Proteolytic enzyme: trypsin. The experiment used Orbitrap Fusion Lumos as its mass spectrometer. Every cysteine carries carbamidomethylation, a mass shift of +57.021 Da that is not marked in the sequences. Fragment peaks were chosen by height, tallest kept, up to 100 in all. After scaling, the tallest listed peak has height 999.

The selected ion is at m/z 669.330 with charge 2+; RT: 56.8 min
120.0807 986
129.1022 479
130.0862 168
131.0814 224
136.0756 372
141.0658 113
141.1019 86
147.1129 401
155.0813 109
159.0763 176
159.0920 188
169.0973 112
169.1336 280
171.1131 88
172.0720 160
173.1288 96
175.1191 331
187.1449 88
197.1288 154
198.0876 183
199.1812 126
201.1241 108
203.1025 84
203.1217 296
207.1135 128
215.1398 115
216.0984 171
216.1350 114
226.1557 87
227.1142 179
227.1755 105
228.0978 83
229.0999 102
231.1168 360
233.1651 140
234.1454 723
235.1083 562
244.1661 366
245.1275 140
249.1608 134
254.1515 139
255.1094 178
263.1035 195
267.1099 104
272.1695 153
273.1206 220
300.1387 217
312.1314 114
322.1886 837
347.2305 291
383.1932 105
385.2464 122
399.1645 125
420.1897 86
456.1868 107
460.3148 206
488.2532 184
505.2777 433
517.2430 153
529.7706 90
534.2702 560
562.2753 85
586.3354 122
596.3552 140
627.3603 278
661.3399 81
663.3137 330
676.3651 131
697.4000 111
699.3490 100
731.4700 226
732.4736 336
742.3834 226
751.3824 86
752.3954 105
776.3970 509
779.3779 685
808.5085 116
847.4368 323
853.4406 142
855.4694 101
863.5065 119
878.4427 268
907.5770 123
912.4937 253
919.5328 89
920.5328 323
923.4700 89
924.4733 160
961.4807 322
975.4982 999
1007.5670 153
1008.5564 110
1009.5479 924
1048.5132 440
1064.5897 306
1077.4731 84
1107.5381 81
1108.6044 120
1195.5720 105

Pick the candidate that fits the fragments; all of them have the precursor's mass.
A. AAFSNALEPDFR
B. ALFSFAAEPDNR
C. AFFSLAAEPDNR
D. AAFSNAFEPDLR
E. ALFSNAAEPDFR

A
A count of matched b and y ions gives 9 for A, 1 for B, 1 for C, 6 for D and 4 for E.

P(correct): 99%
What each peak is: 175.12 y1, 322.19 y2, 534.27 y4, 663.31 y5, 776.40 y6, 847.44 y7, 961.48 y8, 1048.51 y9, 1195.57 y10, 420.19 y3-NH3, 517.24 y4-NH3, 255.11 internal SNA-H2O, 273.12 internal SNA, 120.08 immonium F